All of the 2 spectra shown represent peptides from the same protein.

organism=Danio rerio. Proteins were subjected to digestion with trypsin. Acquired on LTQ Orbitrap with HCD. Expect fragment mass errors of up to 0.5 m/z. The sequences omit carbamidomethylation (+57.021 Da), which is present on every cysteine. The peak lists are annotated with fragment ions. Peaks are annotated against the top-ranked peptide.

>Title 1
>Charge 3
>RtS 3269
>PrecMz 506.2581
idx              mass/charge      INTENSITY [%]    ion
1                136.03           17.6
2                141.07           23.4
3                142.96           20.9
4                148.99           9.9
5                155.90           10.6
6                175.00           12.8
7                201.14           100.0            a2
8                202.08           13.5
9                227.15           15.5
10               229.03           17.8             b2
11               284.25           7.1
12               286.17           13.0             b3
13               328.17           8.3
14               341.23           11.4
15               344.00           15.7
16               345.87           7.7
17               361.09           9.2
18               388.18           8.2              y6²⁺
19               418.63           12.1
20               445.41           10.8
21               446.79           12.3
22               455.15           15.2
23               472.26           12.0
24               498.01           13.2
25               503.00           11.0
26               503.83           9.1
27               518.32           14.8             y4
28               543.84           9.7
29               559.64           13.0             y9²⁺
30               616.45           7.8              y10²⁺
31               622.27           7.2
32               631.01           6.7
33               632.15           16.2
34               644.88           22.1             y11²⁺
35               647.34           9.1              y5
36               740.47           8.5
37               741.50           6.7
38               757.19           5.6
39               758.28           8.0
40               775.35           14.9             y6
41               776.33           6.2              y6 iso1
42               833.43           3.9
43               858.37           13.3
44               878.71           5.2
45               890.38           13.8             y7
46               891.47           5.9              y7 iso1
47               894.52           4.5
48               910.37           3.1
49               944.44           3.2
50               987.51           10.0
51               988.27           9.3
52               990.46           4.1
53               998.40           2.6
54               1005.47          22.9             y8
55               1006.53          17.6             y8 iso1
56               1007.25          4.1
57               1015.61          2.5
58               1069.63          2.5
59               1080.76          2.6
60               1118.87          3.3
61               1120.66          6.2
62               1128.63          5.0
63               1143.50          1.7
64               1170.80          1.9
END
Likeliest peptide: DLGLIDDQEQSRK
Estimated confidence: very high

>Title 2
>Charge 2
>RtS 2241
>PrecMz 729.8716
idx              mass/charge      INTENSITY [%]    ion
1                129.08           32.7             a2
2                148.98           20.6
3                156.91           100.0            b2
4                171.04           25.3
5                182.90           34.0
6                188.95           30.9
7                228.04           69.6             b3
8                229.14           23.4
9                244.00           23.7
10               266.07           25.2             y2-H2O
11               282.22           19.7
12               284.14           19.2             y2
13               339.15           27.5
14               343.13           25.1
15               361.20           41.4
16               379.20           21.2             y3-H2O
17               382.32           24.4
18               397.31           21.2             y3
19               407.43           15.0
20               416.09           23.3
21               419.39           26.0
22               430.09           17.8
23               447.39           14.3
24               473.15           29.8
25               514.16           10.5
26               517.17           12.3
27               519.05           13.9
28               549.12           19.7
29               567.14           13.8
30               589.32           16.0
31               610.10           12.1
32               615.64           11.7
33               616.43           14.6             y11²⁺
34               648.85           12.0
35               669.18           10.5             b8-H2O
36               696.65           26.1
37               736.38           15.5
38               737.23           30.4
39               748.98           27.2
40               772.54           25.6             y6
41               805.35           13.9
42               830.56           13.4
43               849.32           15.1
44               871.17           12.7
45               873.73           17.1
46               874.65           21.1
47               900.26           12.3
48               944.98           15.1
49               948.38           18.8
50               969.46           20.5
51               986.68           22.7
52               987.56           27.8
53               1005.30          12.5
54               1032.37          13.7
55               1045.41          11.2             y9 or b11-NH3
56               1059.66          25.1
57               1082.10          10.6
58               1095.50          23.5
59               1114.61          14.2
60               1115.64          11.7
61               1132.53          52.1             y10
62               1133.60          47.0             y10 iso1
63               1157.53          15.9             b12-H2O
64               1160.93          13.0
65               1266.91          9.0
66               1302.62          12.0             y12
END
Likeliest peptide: GVAVSTATCSQLHK
Estimated confidence: very high

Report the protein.
Disco-interacting protein 2 homolog B-A (dip2ba, Q6NVJ5).